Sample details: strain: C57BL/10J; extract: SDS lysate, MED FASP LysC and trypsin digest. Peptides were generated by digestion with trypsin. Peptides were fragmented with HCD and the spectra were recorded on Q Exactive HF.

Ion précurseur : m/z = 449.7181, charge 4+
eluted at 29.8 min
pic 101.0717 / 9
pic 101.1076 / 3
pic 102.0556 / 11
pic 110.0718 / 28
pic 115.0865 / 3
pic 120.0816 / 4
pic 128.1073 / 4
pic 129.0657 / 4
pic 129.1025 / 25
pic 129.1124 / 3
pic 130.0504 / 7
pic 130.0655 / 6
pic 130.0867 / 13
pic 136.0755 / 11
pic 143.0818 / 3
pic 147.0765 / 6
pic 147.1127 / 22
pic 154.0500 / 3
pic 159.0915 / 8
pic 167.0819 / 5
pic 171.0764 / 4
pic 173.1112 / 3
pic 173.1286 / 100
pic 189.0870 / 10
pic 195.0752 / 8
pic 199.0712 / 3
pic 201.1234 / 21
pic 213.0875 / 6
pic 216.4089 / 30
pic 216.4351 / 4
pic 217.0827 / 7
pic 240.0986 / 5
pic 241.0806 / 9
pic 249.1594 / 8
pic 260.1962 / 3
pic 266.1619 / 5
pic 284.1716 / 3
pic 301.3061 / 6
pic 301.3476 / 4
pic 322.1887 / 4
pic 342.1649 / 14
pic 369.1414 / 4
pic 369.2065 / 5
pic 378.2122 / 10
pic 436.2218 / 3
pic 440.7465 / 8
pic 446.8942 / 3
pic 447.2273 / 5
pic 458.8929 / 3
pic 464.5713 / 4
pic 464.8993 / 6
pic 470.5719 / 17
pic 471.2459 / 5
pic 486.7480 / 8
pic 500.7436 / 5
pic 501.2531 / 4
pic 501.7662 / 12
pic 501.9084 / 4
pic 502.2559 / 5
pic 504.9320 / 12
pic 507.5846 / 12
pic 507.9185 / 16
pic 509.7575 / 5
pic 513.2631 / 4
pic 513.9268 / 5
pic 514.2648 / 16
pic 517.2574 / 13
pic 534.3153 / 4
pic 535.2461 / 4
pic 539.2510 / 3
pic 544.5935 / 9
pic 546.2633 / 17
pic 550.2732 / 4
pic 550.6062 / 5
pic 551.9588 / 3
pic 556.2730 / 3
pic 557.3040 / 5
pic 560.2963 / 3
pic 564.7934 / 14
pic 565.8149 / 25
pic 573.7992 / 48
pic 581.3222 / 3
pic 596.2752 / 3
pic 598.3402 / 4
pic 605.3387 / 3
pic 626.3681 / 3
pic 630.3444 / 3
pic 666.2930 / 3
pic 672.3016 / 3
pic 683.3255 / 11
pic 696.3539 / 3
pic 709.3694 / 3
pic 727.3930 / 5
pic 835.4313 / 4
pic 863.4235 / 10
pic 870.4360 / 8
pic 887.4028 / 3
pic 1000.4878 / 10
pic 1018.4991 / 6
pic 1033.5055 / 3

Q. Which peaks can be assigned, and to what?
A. 101.0717 -> Q immonium, 102.0556 -> a1, 110.0718 -> H immonium, 129.0657 -> y1-18, 129.1124 -> R immonium, 130.0504 -> y1-17, 147.0765 -> y1, 159.0915 -> W immonium, 241.0806 -> b2-18, 342.1649 -> y6(2+), 369.1414 -> b3-18, 446.8942 -> y11(3+), 447.2273 -> y11(3+) iso1, 470.5719 -> y12(3+), 507.5846 -> b13(3+), 507.9185 -> b13(3+) iso1, 513.2631 -> y13(3+), 535.2461 -> y9(2+), 546.2633 -> y5, 556.2730 -> y14(3+), 596.2752 -> b5-18, 666.2930 -> y6-17, 683.3255 -> y6, 696.3539 -> y12-18(2+), 709.3694 -> b6-18

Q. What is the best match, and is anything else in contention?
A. EEQARLAWEHGRGEQ, 99%

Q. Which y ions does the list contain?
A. y1, y5, y6, y9, y11, y12, y13 and y14.

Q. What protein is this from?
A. Dedicator of cytokinesis protein 3 (Dock3, Q8CIQ7), residues 2013 to 2027.

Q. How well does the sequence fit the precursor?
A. Error +2.0 ppm vs. calculated m/z 449.7172.

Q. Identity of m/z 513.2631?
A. It is y13(3+) at m/z 513.2631: the last 13 residues (QARLAWEHGRGEQ), charge 3+.